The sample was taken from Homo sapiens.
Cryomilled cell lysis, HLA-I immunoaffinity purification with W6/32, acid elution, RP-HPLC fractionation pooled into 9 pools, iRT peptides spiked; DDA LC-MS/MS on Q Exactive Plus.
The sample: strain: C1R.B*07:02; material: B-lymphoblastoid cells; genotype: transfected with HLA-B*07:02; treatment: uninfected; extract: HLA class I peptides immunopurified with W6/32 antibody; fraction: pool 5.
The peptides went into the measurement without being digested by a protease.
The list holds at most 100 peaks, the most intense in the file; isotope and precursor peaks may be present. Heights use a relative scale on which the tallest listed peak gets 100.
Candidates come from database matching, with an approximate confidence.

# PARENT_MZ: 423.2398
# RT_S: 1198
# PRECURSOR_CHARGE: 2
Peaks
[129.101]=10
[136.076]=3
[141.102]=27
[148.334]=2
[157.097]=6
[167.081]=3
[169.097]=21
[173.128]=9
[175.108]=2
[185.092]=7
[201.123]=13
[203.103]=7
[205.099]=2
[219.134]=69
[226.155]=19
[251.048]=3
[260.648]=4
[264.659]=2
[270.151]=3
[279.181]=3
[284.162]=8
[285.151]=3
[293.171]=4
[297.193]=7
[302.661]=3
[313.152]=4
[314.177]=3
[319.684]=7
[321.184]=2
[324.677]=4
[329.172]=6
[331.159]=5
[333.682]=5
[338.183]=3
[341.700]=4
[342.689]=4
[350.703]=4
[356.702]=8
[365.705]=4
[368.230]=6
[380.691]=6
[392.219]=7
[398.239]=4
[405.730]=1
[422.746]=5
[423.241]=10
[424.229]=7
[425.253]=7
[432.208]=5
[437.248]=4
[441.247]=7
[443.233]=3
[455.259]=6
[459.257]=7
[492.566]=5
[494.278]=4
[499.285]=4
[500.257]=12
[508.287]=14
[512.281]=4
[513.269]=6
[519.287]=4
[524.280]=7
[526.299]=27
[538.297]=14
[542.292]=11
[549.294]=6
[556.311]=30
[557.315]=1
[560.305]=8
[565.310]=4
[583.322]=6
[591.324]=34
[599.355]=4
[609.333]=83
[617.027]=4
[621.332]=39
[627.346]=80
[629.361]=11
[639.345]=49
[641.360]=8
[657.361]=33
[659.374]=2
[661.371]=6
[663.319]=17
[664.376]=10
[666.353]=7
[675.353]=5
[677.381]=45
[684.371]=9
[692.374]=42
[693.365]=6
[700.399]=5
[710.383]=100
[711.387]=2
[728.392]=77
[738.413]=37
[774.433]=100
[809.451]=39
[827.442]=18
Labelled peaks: y2 +TV = 219.134, y6 = 549.294, y7 +K = 677.381, y8 +P = 774.433, b2 +AP = 169.097, b3 +K = 297.193, b4 +A = 368.230, b5 +G = 425.253, b6 +T = 526.299, b7 +T = 627.346, b7^2 = 314.177, b8 +T = 728.392, y2-H2O = 201.123, y7-H2O = 659.374, b3-H2O = 279.181, b6-H2O = 508.287, b7-H2O = 609.333, b8-H2O = 710.383, a2 = 141.102, a7 = 599.355, a8 = 700.399, precursor^2 = 423.241, internal TT-CO = 175.108, internal TT-H2O = 185.092, internal TT = 203.103, internal PK = 226.155, internal AGTT = 331.159, internal PKAGT = 455.259, internal PKAGTT = 556.311, internal PKAGTT M+1 = 557.315, b8-H2O M+1 = 711.387
Proposed peptides:
- APKAGTTTV, probability 0.99
Modifications: none
Molecular formula: C36H64N10O13
Calculated mass: 844.4654 Da
Precursor error: -0.5 ppm
Cleavages seen: 8 of 8
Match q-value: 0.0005
Organism: Homo sapiens
Residues whose order the peaks leave open: none